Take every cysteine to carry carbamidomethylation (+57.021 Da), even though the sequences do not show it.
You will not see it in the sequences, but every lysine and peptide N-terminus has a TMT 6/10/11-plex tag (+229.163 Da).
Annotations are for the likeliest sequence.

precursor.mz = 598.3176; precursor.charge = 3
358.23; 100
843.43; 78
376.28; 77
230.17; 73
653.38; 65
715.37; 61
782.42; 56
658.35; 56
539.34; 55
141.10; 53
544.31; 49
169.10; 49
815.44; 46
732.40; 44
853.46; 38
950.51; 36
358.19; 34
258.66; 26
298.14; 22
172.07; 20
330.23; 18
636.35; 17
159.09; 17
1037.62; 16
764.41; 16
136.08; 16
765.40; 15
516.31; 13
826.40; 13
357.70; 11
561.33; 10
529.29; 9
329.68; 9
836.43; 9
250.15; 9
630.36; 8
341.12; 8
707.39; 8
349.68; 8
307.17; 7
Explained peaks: imm(Y) = 136.08 | int PA-CO = 141.10 | imm(W) = 159.09 | int PA = 169.10 | int NG = 172.07 | cleaved tag = 230.17 | int PAE = 298.14 | a1 = 330.23 | b1 = 358.23 | y1 = 376.28 | a2 = 516.31 | y2 = 539.34 | b2 = 544.31 | a3 = 630.36 | y3-NH3 = 636.35 | y3 = 653.38 | b3 = 658.35 | b4 = 715.37 | y4-H2O = 764.41 | y4-NH3 = 765.40 | y4 = 782.42 | a5 = 815.44 | b5-NH3 = 826.40 | y5-NH3 = 836.43 | b5 = 843.43 | y5 = 853.46 | y6 = 950.51
Top candidate: QWNGQPAENYK (very high)
Modified residues: only the fixed ones | Calculated mass: 1791.9310 Da | Precursor error: -0.0 ppm | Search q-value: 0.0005 | Neutral mass: 1791.931 Da | Termini: one end was not made by the enzyme | Residues the ladder does not order: none

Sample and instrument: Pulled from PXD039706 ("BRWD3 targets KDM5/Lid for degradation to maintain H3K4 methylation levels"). Organism(s): Drosophila melanogaster. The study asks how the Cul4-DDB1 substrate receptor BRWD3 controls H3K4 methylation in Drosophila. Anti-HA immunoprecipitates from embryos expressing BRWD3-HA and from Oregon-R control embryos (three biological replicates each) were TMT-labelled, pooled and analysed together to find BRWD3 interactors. Sample details: material: embryos; time: 18-24 h after egg laying; extract: anti-HA immunoprecipitation; mixed conditions: BRWD3-HA IP and Oregon-R control IP, 3 replicates each. The peptides result from digestion with trypsin. For these measurements the instrument was Orbitrap Fusion and fragmentation was done by HCD.